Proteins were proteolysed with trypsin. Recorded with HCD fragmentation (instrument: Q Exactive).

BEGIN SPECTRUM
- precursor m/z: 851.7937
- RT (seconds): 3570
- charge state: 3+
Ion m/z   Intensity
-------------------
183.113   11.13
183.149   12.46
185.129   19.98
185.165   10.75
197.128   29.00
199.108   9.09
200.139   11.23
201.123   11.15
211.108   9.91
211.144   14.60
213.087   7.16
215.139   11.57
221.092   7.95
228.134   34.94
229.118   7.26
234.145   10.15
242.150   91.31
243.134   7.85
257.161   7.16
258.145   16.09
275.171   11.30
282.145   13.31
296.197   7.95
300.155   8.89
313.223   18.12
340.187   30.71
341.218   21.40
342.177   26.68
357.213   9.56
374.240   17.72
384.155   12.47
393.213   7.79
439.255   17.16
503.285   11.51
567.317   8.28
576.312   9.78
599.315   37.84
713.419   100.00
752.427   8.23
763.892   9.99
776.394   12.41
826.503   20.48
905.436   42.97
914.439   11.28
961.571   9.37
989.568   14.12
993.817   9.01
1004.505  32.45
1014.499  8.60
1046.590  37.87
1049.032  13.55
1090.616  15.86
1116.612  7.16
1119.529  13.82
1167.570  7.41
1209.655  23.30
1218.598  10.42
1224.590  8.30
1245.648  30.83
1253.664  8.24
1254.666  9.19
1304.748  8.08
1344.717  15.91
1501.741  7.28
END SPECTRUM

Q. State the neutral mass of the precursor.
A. Neutral mass = 3 × (m/z − 1.00728) = 2552.359 Da.

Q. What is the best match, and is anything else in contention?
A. GALVPVLHEAQ(+0.98)EVYGYLPLEVQK
Estimated probability: 90%
Could also be: none

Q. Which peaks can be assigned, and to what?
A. 275.171 (y2) | 374.240 (y3) | 503.285 (y4) | 713.419 (y6) | 357.213 (y6(2+)) | 826.503 (y7) | 989.568 (y8) | 1046.590 (y9) | 1209.655 (y10) | 242.150 (b3) | 341.218 (b4) | 1116.612 (b11) | 1245.648 (b12) | 1344.717 (b13) | 257.161 (y2-H2O) | 258.145 (y2-NH3) | 313.223 (a4) | 296.197 (internal VPV) | 340.187 (internal PLE) | 384.155 (internal YGY) | 439.255 (internal PLEV) | 567.317 (internal PLEVQ) | 576.312 (internal PVLHE)

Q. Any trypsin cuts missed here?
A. Count: 0.

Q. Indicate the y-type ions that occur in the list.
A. y2, y3, y4, y6, y7, y8, y9 and y10.

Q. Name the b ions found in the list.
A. b3, b4, b11, b12 and b13.